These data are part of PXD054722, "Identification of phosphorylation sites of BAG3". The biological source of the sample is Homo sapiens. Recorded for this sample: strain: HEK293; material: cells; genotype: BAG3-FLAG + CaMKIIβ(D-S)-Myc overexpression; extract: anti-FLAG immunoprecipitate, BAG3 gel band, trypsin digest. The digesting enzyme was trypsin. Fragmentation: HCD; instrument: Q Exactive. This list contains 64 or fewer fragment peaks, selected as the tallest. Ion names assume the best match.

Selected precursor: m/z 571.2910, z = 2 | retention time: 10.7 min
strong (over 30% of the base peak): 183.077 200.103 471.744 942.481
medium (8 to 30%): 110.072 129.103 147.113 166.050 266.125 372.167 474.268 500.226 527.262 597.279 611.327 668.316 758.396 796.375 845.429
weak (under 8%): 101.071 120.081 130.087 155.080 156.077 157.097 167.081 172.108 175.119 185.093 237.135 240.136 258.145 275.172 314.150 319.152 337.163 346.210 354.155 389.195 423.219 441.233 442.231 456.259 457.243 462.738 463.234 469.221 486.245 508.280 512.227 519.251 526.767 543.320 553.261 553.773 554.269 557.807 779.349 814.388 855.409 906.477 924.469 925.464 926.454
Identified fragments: imm(Q) 101.071 | imm(H) 110.072 | imm(F) 120.081 | y1-H2O 129.103 | y1-NH3 130.087 | y1 147.113 | PS-CO internal 157.097 | PS-H2O internal 167.081 | a2 172.108 | b2-NH3 183.077 | PS internal 185.093 | b2 200.103 | y2-NH3 258.145 | HQ internal 266.125 | y2 275.172 | HQA internal 337.163 | y3 346.210 | SFH-H2O internal 354.155 | SFH internal 372.167 | y7^2 423.219 | y4-H2O 456.259 | y4-NH3 457.243 | y8-H2O^2 462.738 | y8-NH3^2 463.234 | PSFH internal 469.221 | y8^2 471.744 | y4 474.268 | SFHQ internal 500.226 | y9-H2O^2 526.767 | y9-NH3^2 527.262 | PSFHQ internal 597.279 | y5 611.327 | b6 668.316 | y6 758.396 | b7-NH3 779.349 | b7 796.375 | y7 845.429 | y8-H2O 924.469 | y8 942.481
Candidate sequences:
1. AQPSFHQAQK, probability 0.99
PTMs: none
Elemental formula: C50H76N16O15
Calculated mass: 1140.5676 Da
Error: -0.1 ppm
Share of listed intensity explained: 84%
Species: Homo sapiens